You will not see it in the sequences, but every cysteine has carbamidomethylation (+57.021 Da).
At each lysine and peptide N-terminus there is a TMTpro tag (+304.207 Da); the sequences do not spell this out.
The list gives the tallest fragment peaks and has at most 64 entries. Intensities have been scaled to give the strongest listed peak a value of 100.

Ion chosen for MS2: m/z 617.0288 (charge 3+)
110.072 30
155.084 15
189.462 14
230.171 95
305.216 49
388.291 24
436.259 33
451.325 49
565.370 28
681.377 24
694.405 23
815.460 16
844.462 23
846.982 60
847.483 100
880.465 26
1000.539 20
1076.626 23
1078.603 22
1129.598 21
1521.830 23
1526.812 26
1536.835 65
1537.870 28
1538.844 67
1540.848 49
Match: MTKGEENK
Confidence: 99%
PTMs: only the fixed ones
Calculated mass: 1848.0597 Da
Error: +2.6 ppm
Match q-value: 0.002
Protein match: Inositol 1,4,5-trisphosphate-gated calcium channel ITPR1 (Itpr1, P11881)
Neutral mass: 1848.065 Da
Residues whose order the peaks leave open: T2-K3, G4-E5
Ions assigned: 451.325 (y1), 565.370 (y2), 694.405 (y3), 880.465 (y5), 436.259 (b1), 305.216 (whole tag)

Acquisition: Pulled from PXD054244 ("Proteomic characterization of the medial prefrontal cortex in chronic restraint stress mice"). Organism of origin: Mus musculus. Experimental condition: material: medial prefrontal cortex. Enzyme: trypsin. What were the spectra measured on? Orbitrap Fusion Lumos.